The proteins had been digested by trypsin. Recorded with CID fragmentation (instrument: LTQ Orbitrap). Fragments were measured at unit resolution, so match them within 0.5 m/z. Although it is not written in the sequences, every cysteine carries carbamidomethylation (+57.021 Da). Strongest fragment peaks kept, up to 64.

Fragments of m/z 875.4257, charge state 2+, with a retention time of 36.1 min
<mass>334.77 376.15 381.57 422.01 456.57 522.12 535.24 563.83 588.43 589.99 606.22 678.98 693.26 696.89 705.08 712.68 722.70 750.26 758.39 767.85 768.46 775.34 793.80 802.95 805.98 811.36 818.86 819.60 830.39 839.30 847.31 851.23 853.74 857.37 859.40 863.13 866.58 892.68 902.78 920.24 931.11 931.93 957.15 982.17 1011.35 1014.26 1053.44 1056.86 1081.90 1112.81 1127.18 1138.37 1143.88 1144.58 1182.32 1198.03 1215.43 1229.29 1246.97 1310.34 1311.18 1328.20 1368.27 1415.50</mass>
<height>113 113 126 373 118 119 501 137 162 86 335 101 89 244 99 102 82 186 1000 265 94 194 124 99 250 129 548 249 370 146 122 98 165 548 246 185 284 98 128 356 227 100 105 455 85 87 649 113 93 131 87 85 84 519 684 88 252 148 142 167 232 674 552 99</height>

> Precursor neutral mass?
1748.837 Da = 2 × (m/z − 1.00728).

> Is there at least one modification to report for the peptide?
None to report.

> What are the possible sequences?
YAFGEEAYNVAISSTK
P(correct): 99%

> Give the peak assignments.
y3: 334.77
y4: 422.01
y5: 535.24
y6: 606.22
y7: 705.08
y9: 982.17
y10: 1053.44
y11: 1182.32
y13: 1368.27
y14(2+): 758.39
y15(2+): 793.80
b6: 696.89
b7: 767.85
b8: 931.11
b11: 1215.43
b12: 1328.20
b13: 1415.50
b6-H2O: 678.98
b10-NH3: 1127.18
b12-H2O: 1310.34
y12 or b12-NH3: 1311.18
b8 13C: 931.93

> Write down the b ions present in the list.
b6, b7, b8, b11, b12 and b13.

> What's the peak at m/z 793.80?
That's y15(2+) at m/z 793.80, in other words the last 15 residues (AFGEEAYNVAISSTK), charge 2+.